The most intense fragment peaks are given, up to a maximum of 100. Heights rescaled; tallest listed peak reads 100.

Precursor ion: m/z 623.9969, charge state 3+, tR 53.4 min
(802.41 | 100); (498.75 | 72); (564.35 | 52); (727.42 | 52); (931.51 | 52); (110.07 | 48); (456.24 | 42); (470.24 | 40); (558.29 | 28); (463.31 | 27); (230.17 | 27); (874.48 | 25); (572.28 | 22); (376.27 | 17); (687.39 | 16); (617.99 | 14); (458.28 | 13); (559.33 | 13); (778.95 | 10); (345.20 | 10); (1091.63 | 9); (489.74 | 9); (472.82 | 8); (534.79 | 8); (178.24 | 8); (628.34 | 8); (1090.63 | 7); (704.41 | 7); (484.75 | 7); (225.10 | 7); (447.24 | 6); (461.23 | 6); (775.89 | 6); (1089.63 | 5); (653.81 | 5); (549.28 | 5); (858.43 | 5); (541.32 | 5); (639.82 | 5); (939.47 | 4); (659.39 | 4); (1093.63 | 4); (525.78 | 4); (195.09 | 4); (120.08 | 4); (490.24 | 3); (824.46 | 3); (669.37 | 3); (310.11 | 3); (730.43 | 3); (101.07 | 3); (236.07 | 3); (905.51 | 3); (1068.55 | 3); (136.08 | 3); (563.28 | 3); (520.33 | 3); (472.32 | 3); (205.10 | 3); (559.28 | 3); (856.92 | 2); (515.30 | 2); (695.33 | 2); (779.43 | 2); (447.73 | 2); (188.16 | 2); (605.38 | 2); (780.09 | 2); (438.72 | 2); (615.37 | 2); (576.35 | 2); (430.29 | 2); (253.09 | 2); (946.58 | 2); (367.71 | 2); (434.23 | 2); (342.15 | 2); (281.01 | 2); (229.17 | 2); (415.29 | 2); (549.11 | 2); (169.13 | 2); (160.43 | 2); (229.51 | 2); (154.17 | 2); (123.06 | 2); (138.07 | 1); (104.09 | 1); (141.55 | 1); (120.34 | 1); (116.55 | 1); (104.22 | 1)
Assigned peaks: imm Q = 101.07; imm H = 110.07; imm F = 120.08; imm Y = 136.08; int HG = 195.09; int GF = 205.10; int DH-CO = 225.10; cleaved tag = 230.17; int DH = 253.09; int DHG = 310.11; int HGF = 342.15; b1 = 345.20; y1 = 376.27; a2 = 430.29; b2 = 458.28; b6-H2O++ = 461.23; y2 = 463.31; b6++ = 470.24; b7-H2O++ = 489.74; b7-NH3++ = 490.24; b7++ = 498.75; y7-H2O++ = 525.78; y7++ = 534.79; b3-H2O = 541.32; b3 = 559.33; b8-H2O++ = 563.28; y3 = 564.35; b8++ = 572.28; parent-H2O+++ = 617.99; b9++ = 653.81; a4 = 659.39; b4-H2O = 669.37; b4 = 687.39; b10-H2O++ = 695.33; y4 = 727.42; b5 = 802.41; y5 = 874.48; y6 = 931.51; b6 = 939.47
Sequence: [TMT6plex]-DLTQDHGFYTSK[TMT6plex]
Confidence: 99%
Modifications: a TMT 6/10/11-plex tag on the N-terminus and a TMT 6/10/11-plex tag on K12
Monoisotopic mass: 1868.9674 Da
Mass error: +0.8 ppm
Share of listed intensity explained: 74%
Bond coverage: 11 of 11
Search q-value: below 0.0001
Taxon: Felis catus
Observed mass: 1868.969 Da

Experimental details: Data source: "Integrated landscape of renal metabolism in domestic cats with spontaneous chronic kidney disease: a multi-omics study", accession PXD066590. The sample is from Felis catus. Sample conditions: material: kidney cortex. Digestion protease: trypsin. Acquisition instrument: Orbitrap Fusion Lumos.